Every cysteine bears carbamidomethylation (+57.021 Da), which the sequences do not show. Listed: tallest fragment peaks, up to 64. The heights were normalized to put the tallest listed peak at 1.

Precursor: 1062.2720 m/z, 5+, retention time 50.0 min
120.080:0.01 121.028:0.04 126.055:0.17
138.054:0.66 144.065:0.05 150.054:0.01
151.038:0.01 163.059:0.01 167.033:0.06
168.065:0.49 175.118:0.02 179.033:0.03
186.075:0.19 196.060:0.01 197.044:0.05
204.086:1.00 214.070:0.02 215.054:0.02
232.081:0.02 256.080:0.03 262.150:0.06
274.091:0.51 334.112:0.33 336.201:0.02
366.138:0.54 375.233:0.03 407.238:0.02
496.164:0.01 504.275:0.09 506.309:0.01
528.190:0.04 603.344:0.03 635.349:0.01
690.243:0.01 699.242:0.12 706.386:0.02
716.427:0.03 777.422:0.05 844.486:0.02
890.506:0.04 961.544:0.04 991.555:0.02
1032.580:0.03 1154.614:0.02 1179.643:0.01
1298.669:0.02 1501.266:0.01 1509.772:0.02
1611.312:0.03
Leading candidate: VVHAVEAALAAFNAQNNGSYFQLVEISR with an N-glycan of about 2288 Da, composition not settled, taking the precursor as the M+1 isotope peak
Reliability: 90%
Peak identities:
mz,ion
175.12,y1
262.15,y2
375.23,y3
504.28,y4
603.34,y5
716.43,y6
844.49,y7
991.56,y8
1154.61,y9
1298.67,y11
336.20,b3
407.24,b4
506.31,b5
635.35,b6
706.39,b7
777.42,b8
890.51,b9
961.54,b10
1032.58,b11
1179.64,b12
138.05,ox HexNAc fragment
144.07,ox HexNAc fragment
168.07,ox HexNAc-2H2O
186.08,ox HexNAc-H2O
204.09,ox HexNAc
274.09,ox NeuAc-H2O
366.14,ox HexHexNAc
528.19,ox Hex2HexNAc
1509.77,Y0++
1611.31,Y1++
120.08,immonium F

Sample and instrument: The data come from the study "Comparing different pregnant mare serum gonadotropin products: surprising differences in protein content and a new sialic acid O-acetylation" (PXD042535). The sample was prepared from Equus caballus. Sample details: material: pregnant mare serum gonadotropin product; product: company A. Protease: trypsin. MS instrument: Q Exactive.